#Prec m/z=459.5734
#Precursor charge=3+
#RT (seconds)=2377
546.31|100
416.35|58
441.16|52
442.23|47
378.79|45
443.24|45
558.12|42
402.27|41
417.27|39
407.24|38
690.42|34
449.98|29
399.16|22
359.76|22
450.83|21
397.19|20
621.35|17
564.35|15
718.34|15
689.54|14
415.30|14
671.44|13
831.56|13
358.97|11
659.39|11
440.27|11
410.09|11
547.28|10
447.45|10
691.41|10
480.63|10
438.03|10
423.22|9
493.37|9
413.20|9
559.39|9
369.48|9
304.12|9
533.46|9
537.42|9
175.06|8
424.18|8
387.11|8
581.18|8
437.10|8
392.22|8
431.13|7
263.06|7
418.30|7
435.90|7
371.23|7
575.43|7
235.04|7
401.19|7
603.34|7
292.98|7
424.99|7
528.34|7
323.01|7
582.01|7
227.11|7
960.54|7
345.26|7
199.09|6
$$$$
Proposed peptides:
- VYETAGPIEIER [99%]
Modifications: none; Elemental formula: C61H97N15O21; Explained intensity: 46%; Bond coverage: 9 of 11; Precursor neutral mass: 1375.698 Da; Residues the ladder does not order: V1-Y2, T4-A5
Peaks accounted for: {"y1+": 175.06, "b2+": 263.06, "y2+": 304.12, "b7++": 359.76, "y6++": 378.79, "b3+": 392.22, "y7++": 407.24, "b8++": 416.35, "y3+": 417.27, "y3+ isotope": 418.30, "b9++": 480.63, "y9++ or b4+": 493.37, "b10++": 537.42, "y4+": 546.31, "y4+ isotope": 547.28, "y10++": 558.12, "b5+": 564.35, "b6-H2O+": 603.34, "b6+": 621.35, "y5+": 659.39, "b7+": 718.34, "b8+": 831.56, "b9+": 960.54}

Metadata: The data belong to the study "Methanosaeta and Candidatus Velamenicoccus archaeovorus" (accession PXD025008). Experimental condition: run type: fraction series; organism: Methanosaeta and Candidatus Velamenicoccus archaeovorus (enrichment culture); material: cells; medium: methanogenic medium with limonene as carbon source; fraction: gel slice 01. The proteins were cleaved with trypsin. The instrument was LTQ Orbitrap Velos, and the fragmentation method was CID. Expect fragment mass errors of up to 0.5 m/z.